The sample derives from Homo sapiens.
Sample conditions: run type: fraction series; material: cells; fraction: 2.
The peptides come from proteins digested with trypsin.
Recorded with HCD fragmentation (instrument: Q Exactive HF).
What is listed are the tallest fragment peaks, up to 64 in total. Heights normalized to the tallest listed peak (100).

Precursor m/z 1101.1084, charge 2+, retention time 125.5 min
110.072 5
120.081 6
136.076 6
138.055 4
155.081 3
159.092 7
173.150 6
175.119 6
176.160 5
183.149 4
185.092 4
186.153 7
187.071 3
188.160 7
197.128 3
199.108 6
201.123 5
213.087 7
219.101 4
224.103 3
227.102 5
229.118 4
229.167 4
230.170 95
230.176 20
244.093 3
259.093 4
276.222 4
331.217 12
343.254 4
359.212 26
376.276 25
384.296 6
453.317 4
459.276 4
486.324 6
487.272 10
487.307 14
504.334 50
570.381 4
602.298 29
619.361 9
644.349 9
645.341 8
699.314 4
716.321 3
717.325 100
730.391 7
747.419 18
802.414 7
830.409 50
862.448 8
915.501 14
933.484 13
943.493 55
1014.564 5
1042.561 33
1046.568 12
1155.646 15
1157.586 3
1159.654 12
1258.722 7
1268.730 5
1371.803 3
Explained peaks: 376.276 (y1), 504.334 (y2), 619.361 (y3), 747.419 (y4), 862.448 (y5), 933.484 (y6), 1046.568 (y7), 1159.654 (y8), 1258.722 (y9), 1371.803 (y10), 359.212 (b1), 487.272 (b2), 602.298 (b3), 717.325 (b4), 830.409 (b5), 943.493 (b6), 1042.561 (b7), 1155.646 (b8), 1268.730 (b9), 486.324 (y2-H2O), 487.307 (y2-NH3), 730.391 (y4-NH3), 699.314 (b4-H2O), 331.217 (a1), 459.276 (a2), 802.414 (a5), 915.501 (a6), 1014.564 (a7), 187.071 (internal-AD), 201.123 (internal-DL-CO), 229.118 (internal-DL), 244.093 (internal-QD), 230.170 (tag ion)
Leading candidate: (+229.16)-EQDDLLVLLADQDQK(+229.16)
Certainty: near certain, 99%
Modified residues: a TMT 6/10/11-plex tag on the N-terminus and a TMT 6/10/11-plex tag on K15
Elemental formula: C90[13C]8H163N21[15N]2O33
Calculated monoisotopic mass: 2200.1993 Da
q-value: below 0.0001
Protein's organism: Homo sapiens
Stretches of unproven order: none